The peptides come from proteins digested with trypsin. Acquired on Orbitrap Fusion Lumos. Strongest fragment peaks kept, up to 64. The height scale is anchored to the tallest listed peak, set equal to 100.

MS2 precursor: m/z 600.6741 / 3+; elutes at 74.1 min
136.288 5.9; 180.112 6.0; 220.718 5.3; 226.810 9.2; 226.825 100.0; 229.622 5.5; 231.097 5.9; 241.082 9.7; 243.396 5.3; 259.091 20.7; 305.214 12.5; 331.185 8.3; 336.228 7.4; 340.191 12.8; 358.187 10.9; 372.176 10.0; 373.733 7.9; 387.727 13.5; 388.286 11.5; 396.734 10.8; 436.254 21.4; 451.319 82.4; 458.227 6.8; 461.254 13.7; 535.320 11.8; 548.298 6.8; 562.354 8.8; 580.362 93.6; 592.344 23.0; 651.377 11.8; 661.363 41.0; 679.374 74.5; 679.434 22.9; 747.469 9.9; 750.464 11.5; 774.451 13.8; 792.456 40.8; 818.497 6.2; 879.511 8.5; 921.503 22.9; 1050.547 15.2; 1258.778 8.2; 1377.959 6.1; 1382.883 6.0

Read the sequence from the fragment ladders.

Precursor m/z 600.6741 at 3+ works out to 1799.000 Da neutral mass.

y series, read from the C-terminus, beginning at water plus a proton (19.018):
y1 451.319: +432.301 = K(+304.21)
y2 580.362: +129.043 = E
y3 679.434: +99.072 = V
y4 750.464: +71.030 = A
y5 879.511: +129.047 = E
Mass difference, last y ion to MH+: 920.50 = a stretch that the mass alone does not identify

b series, read from the N-terminus, starting from a proton (1.007):
b1 436.254: +435.247 = M with the terminal +304.21
b2 535.320: +99.066 = V
b3 592.344: +57.024 = G
b4 679.374: +87.030 = S
b5 792.456: +113.082 = L/I
b6 921.503: +129.047 = E
b7 1050.547: +129.044 = E

So the match is [TMTpro]-MVGSIEEAVEK[TMTpro], and its mass works out to 1799.000 Da. Note that the steps do not separate L from I.

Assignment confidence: 99%
Explained peaks: y1+ = 451.32 | y2+ = 580.36 | y3+ = 679.43 | y4+ = 750.46 | y5+ = 879.51 | b1+ = 436.25 | b2+ = 535.32 | b3+ = 592.34 | b4+ = 679.37 | b5+ = 792.46 | b6+ = 921.50 | b7+ = 1050.55 | y2-H2O+ = 562.35 | b4-H2O+ = 661.36 | b5-H2O+ = 774.45 | a4+ = 651.38 | int(EE-CO) = 231.10 | int(EE-H2O) = 241.08 | int(EE) = 259.09 | int(IEE) = 372.18 | whole tag = 305.21